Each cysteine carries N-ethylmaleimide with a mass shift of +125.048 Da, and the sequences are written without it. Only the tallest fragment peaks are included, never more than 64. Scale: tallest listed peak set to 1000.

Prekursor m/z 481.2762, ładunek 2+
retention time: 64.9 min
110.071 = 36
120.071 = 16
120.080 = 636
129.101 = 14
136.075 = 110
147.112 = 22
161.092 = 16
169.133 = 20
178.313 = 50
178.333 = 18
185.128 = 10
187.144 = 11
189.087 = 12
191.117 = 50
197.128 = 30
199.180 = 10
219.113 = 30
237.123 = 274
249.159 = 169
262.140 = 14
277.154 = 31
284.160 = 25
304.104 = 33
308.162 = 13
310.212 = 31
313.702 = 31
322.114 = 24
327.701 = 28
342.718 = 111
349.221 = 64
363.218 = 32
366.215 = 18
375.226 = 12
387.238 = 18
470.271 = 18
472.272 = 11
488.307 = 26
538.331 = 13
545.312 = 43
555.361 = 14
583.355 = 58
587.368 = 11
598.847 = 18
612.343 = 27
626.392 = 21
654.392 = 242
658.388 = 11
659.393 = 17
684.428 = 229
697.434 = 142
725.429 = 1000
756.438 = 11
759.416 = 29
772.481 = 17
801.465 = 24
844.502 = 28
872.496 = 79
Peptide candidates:
1. ARELLAAFA	98%
Mods: none
Calculated mass: 960.5393 Da
Precursor mass error: -1.5 ppm
Share of listed intensity explained: 64%
Cleavages seen: 5 of 8
Measured neutral mass: 960.538 Da
Peptide ends: one end was not made by the enzyme
Order taken from the database: A1-L4
Peak labels:
237.123 y2+
308.162 y3+
470.271 b4+
583.355 b5+
654.392 b6+
327.701 b6++
725.429 b7+
363.218 b7++
872.496 b8+
219.113 y2-H2O+
555.361 a5+
697.434 a7+
844.502 a8+
472.272 precursor-H2O++
185.128 LA internal
120.080 imm F

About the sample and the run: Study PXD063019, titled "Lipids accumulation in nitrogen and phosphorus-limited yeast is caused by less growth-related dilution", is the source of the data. Species in the dataset: Yarrowia lipolytica and Rhodotorula toruloides. Digestion enzyme: trypsin. The technique used to fragment the peptides was HCD.